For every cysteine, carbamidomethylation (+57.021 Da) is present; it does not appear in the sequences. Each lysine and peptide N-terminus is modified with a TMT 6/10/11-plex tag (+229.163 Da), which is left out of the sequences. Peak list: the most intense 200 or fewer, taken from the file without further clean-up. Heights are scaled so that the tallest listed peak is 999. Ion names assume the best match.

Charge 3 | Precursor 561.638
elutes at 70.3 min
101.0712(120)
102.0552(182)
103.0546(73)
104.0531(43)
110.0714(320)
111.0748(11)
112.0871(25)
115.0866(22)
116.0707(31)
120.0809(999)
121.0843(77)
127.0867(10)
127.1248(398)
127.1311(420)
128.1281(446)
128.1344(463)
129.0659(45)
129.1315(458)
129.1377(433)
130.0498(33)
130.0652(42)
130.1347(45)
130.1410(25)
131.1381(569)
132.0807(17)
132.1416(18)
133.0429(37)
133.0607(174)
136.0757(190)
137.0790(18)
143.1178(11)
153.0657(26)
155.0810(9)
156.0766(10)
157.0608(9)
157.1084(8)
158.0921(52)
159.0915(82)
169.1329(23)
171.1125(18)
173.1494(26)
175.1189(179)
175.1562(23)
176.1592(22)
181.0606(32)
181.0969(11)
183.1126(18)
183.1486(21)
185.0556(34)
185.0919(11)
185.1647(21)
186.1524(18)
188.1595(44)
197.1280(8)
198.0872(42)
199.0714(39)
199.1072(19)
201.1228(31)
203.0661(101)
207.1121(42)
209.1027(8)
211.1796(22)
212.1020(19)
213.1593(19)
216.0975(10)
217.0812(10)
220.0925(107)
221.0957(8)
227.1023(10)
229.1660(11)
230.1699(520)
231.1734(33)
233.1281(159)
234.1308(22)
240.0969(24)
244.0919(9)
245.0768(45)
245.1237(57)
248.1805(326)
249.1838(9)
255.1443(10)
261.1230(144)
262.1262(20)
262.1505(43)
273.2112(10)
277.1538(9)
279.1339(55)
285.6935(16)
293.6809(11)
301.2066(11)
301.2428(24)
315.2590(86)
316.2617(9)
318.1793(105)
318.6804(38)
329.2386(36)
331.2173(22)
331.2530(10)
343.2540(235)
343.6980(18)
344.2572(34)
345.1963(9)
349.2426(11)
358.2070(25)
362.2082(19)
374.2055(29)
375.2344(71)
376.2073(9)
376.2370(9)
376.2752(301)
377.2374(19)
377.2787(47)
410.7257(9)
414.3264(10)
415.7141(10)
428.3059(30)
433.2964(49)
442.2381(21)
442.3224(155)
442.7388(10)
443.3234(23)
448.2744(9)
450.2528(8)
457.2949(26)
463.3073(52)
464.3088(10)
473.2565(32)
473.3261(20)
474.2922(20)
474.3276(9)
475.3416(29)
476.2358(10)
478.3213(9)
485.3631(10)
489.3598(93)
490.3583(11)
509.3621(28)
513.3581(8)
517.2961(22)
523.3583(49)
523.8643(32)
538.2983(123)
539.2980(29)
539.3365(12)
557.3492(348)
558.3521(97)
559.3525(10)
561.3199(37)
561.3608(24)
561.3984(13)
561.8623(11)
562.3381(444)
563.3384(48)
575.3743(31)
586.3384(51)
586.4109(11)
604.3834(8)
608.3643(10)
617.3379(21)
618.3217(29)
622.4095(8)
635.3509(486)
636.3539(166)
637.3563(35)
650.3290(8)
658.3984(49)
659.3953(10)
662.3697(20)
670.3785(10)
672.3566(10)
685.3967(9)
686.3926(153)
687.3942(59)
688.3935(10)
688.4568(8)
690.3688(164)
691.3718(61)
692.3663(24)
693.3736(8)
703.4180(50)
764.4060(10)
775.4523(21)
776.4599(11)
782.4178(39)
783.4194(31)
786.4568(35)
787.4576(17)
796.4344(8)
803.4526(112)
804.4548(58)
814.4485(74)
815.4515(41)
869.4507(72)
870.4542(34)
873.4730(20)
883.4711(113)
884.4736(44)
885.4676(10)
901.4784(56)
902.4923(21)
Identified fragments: y(1) +R = 175.1189, y(2) +S = 262.1505, y(3) +L = 375.2344, y(4) +Y = 538.2983, y(5) +P = 635.3509, y(5)++ = 318.1793, y(6) +F = 782.4178, y(7) +S = 869.4507, b(1) +I = 343.2540, b(2) +V = 442.3224, b(3) +D = 557.3492, b(4) +E = 686.3926, b(5) +Q = 814.4485, b(6) +S = 901.4784, y(1)-H2O = 157.1084, y(1)-NH3 = 158.0921, y(2)-NH3 = 245.1237, y(3)-NH3 = 358.2070, y(5)-H2O = 617.3379, y(5)-NH3 = 618.3217, y(6)-H2O = 764.4060, b(3)-H2O = 539.3365, b(5)-H2O = 796.4344, b(6)-H2O = 883.4711, a(1) = 315.2590, a(2) = 414.3264, a(4) = 658.3984, a(5) = 786.4568, internal LS-H2O = 183.1126, internal QS-H2O = 198.0872, internal LS = 201.1228, internal QS = 216.0975, internal DE-CO = 217.0812, internal PY-CO = 233.1281, internal DE = 245.0768, internal PY = 261.1230, internal YL = 277.1538, internal PYL = 374.2055, imm Q = 101.0712, imm E = 102.0552, imm R-NH3 = 112.0871, imm F = 120.0809, imm Y = 136.0757, tag ion = 230.1699, reporter = 127.1248, reporter = 127.1311, reporter = 128.1281, reporter = 128.1344, reporter = 129.1315, reporter = 129.1377, reporter = 130.1347, reporter = 130.1410, reporter = 131.1381, imm F 13C = 121.0843, reporter 13C = 132.1416, imm Y 13C = 137.0790, tag ion 13C = 231.1734, internal PY-CO 13C = 234.1308, internal PY 13C = 262.1262, a(1) 13C = 316.2617, y(5)++ 13C = 318.6804, b(1) 13C = 344.2572, y(3) 13C = 376.2370, b(2) 13C = 443.3234, y(4) 13C = 539.2980, b(3) 13C = 558.3521, b(3) 13C2 = 559.3525, y(5) 13C = 636.3539, y(5) 13C2 = 637.3563, b(4) 13C = 687.3942, b(4) 13C2 = 688.3935, y(6) 13C = 783.4194, a(5) 13C = 787.4576, b(5) 13C = 815.4515, y(7) 13C = 870.4542, b(6)-H2O 13C = 884.4736
Matches:
1. IVDEQSFPYLSR: 99%
Theoretical neutral mass: 1681.8878 Da | Share of listed intensity explained: 67% | Backbone bonds with an ion: 11 of 11 | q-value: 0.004 | Source protein: Beta-hexosaminidase (HEXB, A0A669ESP4) | Location: 228-239 | Neutral mass: 1681.892 Da | Cleavage: one end was not made by the enzyme | Order not shown by the fragments: none

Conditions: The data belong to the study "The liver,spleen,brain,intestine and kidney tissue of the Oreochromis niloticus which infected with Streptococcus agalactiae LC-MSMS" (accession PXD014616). The biological material was derived from Oreochromis niloticus niloticus. Tissue lysis in urea/SDS, reduction, alkylation, trypsin digestion, TMT labelling, pooling, high-pH reversed-phase fractionation, then nanoLC C18 with Q Exactive MS/MS (m/z 350-1300). The enzyme used for digestion was trypsin. The instrument in this experiment was Q Exactive; ions were fragmented by HCD.